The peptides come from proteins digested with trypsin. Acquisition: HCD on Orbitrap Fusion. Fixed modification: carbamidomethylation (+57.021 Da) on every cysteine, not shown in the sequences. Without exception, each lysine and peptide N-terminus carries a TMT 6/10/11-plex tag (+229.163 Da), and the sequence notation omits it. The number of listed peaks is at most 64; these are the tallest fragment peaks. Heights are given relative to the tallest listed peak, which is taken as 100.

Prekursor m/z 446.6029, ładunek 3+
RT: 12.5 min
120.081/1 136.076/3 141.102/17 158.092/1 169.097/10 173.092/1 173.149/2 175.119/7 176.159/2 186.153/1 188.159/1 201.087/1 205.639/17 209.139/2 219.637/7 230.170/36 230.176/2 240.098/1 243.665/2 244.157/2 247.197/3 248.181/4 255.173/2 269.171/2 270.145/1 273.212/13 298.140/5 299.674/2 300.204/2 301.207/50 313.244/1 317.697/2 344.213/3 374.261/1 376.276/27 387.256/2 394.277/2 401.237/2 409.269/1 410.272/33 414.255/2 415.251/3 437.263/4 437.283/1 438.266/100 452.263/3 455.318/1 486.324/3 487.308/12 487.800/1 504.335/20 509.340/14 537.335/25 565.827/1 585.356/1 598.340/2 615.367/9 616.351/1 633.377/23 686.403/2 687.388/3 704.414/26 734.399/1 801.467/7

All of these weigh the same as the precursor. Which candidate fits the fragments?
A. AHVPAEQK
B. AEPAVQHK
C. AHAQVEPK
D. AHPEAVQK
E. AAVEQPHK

A: AHVPAEQK. Per candidate, the matched b and y ions number 12 for A, 3 for B, 5 for C, 5 for D and 2 for E.

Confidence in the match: 99%
Explained peaks: b2 = 438.266 | b1 = 301.207 | intact tag = 230.170 | a2 = 410.272 | y1 = 376.276 | y4 = 704.414 | b3 = 537.335 | y3 = 633.377 | y2 = 504.335 | internal-PA-28 = 141.102 | a3 = 509.340 | a1 = 273.212 | y2-17 = 487.308 | internal-PA = 169.097 | y3-18 = 615.367 | b2^2 = 219.637 | y5 = 801.467 | internal-PAE = 298.140 | b5-18^2 = 344.213 | y2-18 = 486.324 | y4-17 = 687.388 | b3^2 = 269.171 | y5^2 = 401.237 | b4^2 = 317.697 | y2-17^2 = 244.157 | y4-18 = 686.403 | internal-AE = 201.087 | y3-17 = 616.351 | internal-AE-28 = 173.092